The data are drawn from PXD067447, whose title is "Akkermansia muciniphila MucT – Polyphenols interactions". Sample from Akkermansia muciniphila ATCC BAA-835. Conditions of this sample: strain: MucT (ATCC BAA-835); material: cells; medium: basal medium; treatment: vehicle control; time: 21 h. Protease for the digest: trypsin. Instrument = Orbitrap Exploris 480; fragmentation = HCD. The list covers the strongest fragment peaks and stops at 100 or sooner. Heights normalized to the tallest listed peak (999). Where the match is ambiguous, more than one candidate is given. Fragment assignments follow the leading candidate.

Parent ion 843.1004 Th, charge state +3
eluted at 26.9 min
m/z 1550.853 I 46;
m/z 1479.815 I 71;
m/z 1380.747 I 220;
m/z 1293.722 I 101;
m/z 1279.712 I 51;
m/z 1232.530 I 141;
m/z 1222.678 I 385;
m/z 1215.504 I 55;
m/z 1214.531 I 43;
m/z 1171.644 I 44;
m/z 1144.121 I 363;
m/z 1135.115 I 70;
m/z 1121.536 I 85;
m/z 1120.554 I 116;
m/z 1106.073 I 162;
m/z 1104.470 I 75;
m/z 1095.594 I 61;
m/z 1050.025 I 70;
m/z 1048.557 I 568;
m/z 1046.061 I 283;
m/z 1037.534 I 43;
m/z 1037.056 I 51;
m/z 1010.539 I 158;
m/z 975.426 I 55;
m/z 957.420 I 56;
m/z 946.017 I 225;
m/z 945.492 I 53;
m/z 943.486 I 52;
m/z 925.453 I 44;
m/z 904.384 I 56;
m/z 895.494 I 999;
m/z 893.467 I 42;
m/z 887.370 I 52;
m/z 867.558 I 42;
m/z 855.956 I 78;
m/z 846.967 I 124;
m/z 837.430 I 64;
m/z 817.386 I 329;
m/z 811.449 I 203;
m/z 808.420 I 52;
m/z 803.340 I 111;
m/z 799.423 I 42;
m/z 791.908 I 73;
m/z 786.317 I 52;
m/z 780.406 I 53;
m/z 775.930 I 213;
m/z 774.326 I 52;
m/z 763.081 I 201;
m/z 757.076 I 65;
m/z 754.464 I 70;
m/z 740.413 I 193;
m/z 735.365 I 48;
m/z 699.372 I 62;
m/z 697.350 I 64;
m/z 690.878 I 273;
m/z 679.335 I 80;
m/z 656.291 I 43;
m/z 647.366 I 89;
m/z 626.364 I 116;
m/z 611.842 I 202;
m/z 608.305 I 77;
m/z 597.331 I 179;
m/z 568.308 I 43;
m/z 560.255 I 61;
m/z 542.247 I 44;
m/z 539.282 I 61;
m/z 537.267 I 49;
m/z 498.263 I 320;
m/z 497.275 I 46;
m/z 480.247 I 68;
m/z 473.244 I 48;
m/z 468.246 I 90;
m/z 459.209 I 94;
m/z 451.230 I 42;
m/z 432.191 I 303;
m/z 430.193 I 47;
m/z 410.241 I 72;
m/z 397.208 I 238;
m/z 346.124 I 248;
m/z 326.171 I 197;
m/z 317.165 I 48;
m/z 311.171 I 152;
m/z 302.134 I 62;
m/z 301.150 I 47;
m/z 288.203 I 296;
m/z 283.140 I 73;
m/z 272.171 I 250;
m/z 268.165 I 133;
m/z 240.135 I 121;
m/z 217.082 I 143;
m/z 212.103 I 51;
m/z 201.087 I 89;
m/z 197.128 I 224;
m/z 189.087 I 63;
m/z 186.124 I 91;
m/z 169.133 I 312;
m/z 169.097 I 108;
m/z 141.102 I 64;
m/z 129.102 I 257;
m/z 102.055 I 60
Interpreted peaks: 288.203 (y2), 817.386 (y7), 945.492 (y8), 473.244 (y8++), 1171.644 (y10), 943.486 (y16++), 1048.557 (y18++), 1106.073 (y19++), 799.423 (y21+++), 317.165 (b3), 432.191 (b4), 459.209 (b8++), 537.267 (b9++), 735.365 (b13++), 791.908 (b14++), 855.956 (b15++), 1120.554 (b20++), 837.430 (prec-NH3+++), 102.055 (E immonium)
Best hit: MGKDPITC(pam)RPADLIKPGMEDLR
Confidence: 35%
Also possible: nothing close